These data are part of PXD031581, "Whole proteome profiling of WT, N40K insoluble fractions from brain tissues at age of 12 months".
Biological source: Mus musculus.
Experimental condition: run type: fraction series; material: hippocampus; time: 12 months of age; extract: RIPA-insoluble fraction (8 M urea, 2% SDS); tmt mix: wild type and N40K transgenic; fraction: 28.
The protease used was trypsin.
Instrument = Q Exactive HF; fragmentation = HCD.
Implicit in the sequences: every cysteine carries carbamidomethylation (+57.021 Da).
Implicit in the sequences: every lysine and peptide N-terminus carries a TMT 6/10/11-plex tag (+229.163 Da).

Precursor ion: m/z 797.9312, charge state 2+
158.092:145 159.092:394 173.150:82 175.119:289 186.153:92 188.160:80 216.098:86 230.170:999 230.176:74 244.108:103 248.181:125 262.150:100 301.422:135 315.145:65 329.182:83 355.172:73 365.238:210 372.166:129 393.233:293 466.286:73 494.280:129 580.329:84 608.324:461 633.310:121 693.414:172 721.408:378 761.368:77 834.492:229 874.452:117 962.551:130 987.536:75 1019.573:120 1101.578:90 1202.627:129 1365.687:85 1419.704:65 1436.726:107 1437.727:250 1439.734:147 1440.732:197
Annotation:
175.119: y1
262.150: y2
633.310: y5
761.368: y6
874.452: y7
987.536: y8
1101.578: y9
1202.627: y10
393.233: b1
494.280: b2
608.324: b3
721.408: b4
834.492: b5
962.551: b6
1019.573: b7
158.092: y1-NH3
365.238: a1
466.286: a2
580.329: a3
693.414: a4
216.098: internal TN
244.108: internal GW
315.145: internal WQ
329.182: internal TNL
372.166: internal QGW
159.092: imm W
230.170: whole tag
Best candidate: YTNLLQGWQSR, high
Theoretical neutral mass: 1593.8466 Da
Explained intensity: 78%
Bonds covered: 9 of 10
From protein: Oxysterol-binding protein-related protein 10 (Osbpl10, S4R1M9)
Precursor neutral mass: 1593.848 Da
Stretches of unproven order: W8-Q9